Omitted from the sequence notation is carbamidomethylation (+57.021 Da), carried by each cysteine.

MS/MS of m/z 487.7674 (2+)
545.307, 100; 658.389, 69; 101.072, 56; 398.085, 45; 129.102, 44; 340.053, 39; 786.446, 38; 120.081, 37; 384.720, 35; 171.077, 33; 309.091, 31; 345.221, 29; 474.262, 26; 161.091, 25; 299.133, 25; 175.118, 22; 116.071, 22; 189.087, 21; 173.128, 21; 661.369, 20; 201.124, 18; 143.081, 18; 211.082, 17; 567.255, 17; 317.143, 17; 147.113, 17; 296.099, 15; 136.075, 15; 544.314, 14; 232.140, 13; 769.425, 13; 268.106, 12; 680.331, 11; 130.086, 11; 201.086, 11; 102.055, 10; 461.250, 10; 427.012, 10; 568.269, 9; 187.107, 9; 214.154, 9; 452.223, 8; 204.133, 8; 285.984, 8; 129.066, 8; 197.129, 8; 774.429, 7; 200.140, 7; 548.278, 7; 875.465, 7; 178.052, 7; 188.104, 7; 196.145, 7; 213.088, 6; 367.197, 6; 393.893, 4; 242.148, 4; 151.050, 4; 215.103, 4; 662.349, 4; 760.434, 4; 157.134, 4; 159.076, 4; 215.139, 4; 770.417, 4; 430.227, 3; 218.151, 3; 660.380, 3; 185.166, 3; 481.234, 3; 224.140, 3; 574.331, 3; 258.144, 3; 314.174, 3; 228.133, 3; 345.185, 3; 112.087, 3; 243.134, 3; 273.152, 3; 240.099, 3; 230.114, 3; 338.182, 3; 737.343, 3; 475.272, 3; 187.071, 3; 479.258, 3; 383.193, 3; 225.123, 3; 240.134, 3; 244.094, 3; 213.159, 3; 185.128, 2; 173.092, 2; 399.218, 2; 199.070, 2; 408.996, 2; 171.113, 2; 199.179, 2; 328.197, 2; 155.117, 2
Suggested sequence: VDVSLGQTR
Conf.: 90%
Next best: none close
Formula: C40H71N13O15
Monoisotopic mass: 973.5193 Da
Error: +1.0 ppm
Cleavages seen: 6 of 8
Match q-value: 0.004
Species: Bacillus subtilis
Observed mass: 973.520 Da
Residues the ladder does not order: G6-T8
Peak identities: 101.072 = imm Q | 112.087 = imm R-NH3 | 175.118 = y1 | 187.107 = a2 | 215.103 = b2 | 314.174 = b3 | 383.193 = b4-H2O | 461.250 = y4 | 479.258 = p-NH3^2 | 574.331 = y5 | 661.369 = y6 | 760.434 = y7 | 875.465 = y8

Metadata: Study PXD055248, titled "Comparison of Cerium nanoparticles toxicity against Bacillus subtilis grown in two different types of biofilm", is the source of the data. Species of origin: Bacillus subtilis. Conditions of this sample: strain: NCIB3610. Protein digestion was performed with trypsin. The mass spectrometer was Q Exactive.